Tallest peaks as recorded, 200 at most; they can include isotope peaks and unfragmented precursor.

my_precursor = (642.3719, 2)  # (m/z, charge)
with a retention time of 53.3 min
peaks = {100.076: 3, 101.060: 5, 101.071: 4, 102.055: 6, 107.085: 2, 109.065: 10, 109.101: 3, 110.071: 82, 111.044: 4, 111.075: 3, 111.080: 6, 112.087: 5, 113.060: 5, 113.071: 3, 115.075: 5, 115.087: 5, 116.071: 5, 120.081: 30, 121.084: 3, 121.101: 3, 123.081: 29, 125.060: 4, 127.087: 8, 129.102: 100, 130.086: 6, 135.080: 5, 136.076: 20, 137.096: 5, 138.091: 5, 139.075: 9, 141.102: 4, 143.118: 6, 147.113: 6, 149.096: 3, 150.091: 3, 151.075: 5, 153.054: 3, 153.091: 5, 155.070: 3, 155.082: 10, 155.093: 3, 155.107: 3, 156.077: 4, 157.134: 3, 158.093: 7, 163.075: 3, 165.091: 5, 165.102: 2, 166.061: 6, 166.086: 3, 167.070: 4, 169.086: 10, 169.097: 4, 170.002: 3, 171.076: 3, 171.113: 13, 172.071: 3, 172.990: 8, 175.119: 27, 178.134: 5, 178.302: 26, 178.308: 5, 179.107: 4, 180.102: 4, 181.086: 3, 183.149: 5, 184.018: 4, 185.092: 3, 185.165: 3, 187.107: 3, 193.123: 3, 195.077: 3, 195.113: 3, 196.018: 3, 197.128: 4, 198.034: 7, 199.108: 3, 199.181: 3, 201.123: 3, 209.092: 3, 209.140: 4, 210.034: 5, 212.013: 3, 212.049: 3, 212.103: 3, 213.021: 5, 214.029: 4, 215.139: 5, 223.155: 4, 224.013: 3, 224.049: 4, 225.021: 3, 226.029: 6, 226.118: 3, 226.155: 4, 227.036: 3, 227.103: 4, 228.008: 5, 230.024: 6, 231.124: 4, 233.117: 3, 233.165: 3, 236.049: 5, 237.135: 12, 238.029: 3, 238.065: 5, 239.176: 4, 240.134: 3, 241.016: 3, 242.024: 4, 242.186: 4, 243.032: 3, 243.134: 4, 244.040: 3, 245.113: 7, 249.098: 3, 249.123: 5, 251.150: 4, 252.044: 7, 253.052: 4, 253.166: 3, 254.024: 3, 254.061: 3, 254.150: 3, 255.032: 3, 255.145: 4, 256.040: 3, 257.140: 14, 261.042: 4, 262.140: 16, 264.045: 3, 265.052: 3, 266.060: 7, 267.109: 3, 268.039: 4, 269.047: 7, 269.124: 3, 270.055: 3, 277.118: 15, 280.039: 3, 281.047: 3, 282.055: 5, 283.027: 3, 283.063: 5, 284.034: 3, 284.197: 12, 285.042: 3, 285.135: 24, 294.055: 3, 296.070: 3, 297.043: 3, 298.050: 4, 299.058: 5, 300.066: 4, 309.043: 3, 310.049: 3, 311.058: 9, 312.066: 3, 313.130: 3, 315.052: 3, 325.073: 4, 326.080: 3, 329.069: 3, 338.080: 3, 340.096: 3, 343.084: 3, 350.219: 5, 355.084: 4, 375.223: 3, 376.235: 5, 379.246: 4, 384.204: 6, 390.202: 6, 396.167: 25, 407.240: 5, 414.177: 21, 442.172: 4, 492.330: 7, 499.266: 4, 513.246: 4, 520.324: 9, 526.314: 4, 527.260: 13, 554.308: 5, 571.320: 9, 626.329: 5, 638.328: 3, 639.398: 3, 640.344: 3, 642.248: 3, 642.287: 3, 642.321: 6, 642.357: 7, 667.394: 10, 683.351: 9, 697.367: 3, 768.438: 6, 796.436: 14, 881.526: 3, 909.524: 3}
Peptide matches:
1. LGLVHFELLKD (prob. 95%)
Chemical formula: C61H98N14O16
Explained intensity: 25%
Bonds covered: 7 of 10
From protein: Uncharacterized protein (O3P69_018791, A0AAW0SSU9)
Residues: 305-315
Organism: Scylla paramamosain
Observed mass: 1282.729 Da
Assignments: immonium E = 102.055, immonium H = 110.071, immonium H isotope = 111.075, immonium F = 120.081, immonium F isotope = 121.084, a2 = 143.118, b2 = 171.113, y2-NH3 = 245.113, y2 = 262.140, b3 = 284.197, int. LVH = 350.219, y3 = 375.223, int. VHF = 384.204, int. FEL = 390.202, int. HFE-H2O = 396.167, int. GLVH = 407.240, int. HFE = 414.177, a5 = 492.330, int. VHFE = 513.246, b5 = 520.324, int. HFEL = 527.260, a6 = 639.398, b6 = 667.394, a7 = 768.438, b7 = 796.436, a8 = 881.526, b8 = 909.524

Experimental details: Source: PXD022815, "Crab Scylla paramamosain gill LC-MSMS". Sample species: Scylla paramamosain. Peptides were produced with trypsin as the protease. Fragment spectra were generated by HCD and measured on Orbitrap Fusion Lumos.